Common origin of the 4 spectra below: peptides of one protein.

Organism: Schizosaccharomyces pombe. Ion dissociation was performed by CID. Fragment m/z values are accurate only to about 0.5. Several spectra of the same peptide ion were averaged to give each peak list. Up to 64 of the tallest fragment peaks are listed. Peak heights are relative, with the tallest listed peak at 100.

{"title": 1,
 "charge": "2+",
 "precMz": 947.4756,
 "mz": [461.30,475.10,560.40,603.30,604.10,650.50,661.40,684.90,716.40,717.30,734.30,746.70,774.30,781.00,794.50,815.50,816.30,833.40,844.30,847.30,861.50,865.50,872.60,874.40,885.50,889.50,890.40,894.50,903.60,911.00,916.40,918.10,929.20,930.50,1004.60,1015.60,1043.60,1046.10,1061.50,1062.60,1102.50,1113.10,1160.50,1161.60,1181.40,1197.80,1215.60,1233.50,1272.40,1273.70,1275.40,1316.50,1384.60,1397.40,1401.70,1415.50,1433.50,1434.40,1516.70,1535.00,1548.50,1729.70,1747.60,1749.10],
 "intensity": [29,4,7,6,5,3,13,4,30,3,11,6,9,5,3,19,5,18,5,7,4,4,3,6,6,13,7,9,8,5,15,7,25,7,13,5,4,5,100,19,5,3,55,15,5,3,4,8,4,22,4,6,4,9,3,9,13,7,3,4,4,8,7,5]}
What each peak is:
ion	m/z
y4	461.30
y5 +V	560.40
y6 +T	661.40
y8 +DL	889.50
y9 +D	1004.60
y10 +G	1061.50
y11 +V	1160.50
y12 +I	1273.70
y13 +Q	1401.70
b6	734.30
b7 +V	833.40
b8 +G	890.40
b11 +DDL	1233.50
y10-H2O	1043.60
b4-H2O	475.10
b5-H2O	603.30
b6-H2O	716.40
b7-H2O	815.50
b10-H2O	1102.50
b11-H2O	1215.60
b12-H2O	1316.50
b14-H2O	1516.70
y10+i	1062.60
y11+i	1161.60
Best hit: ETDFQIVGDDLTVTNVK - 99%

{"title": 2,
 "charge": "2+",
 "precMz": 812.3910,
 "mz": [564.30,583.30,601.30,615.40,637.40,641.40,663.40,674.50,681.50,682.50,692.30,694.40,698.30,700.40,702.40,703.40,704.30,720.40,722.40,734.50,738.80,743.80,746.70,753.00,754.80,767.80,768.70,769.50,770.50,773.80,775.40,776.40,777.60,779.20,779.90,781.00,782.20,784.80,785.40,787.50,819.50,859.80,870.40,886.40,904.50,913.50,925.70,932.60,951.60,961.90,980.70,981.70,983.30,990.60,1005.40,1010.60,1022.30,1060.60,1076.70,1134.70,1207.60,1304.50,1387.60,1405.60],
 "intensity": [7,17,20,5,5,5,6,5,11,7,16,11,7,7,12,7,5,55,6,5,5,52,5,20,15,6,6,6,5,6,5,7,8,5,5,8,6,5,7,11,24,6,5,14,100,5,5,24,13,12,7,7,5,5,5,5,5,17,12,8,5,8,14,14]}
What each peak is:
ion	m/z
y6	663.40
y7 +G	720.40
y8 +V	819.50
y9 +I	932.60
y10 +Q	1060.60
y11 +F	1207.60
b5	564.30
b6 +Q	692.30
b8 +IV	904.50
y7-H2O	702.40
b7-H2O	787.50
b8-H2O	886.40
b13-H2O	1387.60
y7-H2O+i	703.40
Best hit: AETDFQIVGDDLTVT - 99%

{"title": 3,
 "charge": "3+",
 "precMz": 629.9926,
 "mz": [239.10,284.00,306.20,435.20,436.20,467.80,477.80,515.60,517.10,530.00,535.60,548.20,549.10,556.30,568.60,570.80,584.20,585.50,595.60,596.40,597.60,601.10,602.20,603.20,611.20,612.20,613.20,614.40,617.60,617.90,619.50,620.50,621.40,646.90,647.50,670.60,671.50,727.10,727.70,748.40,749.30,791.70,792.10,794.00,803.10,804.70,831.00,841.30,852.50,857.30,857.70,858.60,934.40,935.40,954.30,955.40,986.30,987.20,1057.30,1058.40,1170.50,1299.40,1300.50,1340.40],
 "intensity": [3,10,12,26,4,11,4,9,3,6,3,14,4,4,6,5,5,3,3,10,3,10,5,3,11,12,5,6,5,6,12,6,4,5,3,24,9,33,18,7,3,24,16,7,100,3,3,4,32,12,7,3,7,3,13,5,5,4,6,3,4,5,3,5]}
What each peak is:
ion	m/z
y2 +MR	306.20
y3 +E	435.20
y4 +L	548.20
y5 +A	619.50
y6 +E	748.40
y7 +W	934.40
y7²⁺	467.80
y11²⁺	646.90
y15²⁺	803.10
y16²⁺ +V	852.50
b3 +AIV	284.00
b7	596.40
b10 +STG	841.30
b11 +I	954.30
b11²⁺	477.80
b12²⁺ +W	570.80
b14²⁺ +EA	670.60
b15²⁺ +L	727.10
b16²⁺ +E	791.70
b17²⁺ +M	857.30
y3+i	436.20
y4+i	549.10
b7+i	597.60
y5+i	620.50
y6+i	749.30
y7+i	935.40
b11+i	955.40
Best hit: AIVPSGASTGIWEALEMR - 99%

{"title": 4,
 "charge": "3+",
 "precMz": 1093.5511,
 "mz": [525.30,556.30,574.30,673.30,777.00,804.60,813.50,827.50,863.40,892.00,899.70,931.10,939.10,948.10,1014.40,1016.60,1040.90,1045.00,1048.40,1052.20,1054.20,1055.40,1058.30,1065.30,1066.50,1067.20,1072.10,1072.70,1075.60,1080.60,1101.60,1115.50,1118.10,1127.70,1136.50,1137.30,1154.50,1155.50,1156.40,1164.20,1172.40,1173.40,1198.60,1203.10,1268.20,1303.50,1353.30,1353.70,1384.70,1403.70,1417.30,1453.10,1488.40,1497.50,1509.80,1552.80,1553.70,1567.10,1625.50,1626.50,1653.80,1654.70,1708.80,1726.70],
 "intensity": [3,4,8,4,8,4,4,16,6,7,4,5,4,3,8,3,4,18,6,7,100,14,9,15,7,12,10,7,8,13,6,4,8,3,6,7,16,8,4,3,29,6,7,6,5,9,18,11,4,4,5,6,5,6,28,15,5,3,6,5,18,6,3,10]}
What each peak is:
ion	m/z
y5	574.30
y6 +V	673.30
y9 +DLI	1014.40
y10 +L	1127.70
y11 +A	1198.60
y14 +PQE	1552.80
y14²⁺	777.00
y15 +T	1653.80
y15²⁺	827.50
y17²⁺ +LQ	948.10
y19²⁺ +PD	1054.20
y23²⁺	1203.10
y26²⁺ +GDE	1353.70
b14	1172.40
b17 +PDL	1497.50
b18 +Q	1625.50
b18²⁺	813.50
b19 +T	1726.70
b22²⁺ +PQE	1040.90
b27²⁺	1303.50
b28²⁺ +V	1353.30
b30²⁺ +EA	1453.10
b31²⁺ +I	1509.80
y19-H2O²⁺	1045.00
y20-H2O²⁺	1080.60
b14-H2O	1154.50
b14-H2O+i	1155.50
b14+i	1173.40
y14+i	1553.70
b18+i	1626.50
y15+i	1654.70
Best hit: GSSAGNVGDEGGIAPDLQTPQEALDLIVEAINK - 99%

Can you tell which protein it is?
Enolase 1-1 (eno101, P40370).

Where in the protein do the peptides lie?
AIVPSGASTGIWEALEMR (33-50), GSSAGNVGDEGGIAPDLQTPQEALDLIVEAINK (202-234), AETDFQIVGDDLTVT (311-325), ETDFQIVGDDLTVTNVK (312-328).

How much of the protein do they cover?
They account for 69 of the protein's 439 residues (16%).